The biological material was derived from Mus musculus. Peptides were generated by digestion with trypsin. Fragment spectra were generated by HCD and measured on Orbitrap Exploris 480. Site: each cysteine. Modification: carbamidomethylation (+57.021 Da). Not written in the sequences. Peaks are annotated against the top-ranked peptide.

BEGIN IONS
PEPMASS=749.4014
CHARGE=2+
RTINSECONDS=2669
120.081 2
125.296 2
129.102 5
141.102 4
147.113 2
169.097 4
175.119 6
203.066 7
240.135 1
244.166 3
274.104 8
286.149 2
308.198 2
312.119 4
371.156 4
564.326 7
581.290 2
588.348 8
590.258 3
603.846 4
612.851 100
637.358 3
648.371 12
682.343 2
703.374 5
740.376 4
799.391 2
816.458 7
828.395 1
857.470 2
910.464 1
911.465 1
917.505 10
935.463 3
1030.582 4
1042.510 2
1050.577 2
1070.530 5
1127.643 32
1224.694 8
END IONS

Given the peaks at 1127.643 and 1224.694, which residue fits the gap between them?
Here the gap is 97.051, a match for proline (P) with its residue mass of 97.053.

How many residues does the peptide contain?
14 residues.

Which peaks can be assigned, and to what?
| m/z | ion |
|---|---|
| 175.119 | y1+ +R |
| 588.348 | y5+ |
| 703.374 | y6+ +D |
| 816.458 | y7+ +L |
| 917.505 | y8+ +T |
| 1030.582 | y9+ +L |
| 1127.643 | y10+ +P |
| 564.326 | y10++ |
| 1224.694 | y11+ +P |
| 612.851 | y11++ |
| 648.371 | y12++ +A |
| 203.066 | b2+ +SD |
| 274.104 | b3+ +A |
| 371.156 | b4+ +P |
| 581.290 | b6+ +PL |
| 682.343 | b7+ +T |
| 603.846 | y11-H2O++ |
| 141.102 | internal AP-CO |
| 169.097 | internal AP |
| 308.198 | internal PPL |
| 637.358 | internal PPLTLD |

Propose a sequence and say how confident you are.
SDAPPLTLDGIKDR
Confidence: 99%

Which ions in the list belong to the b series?
b2, b3, b4, b6 and b7.

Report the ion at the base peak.
Peak m/z 612.851 -> y11++: the last 11 residues (PPLTLDGIKDR), charge 2+.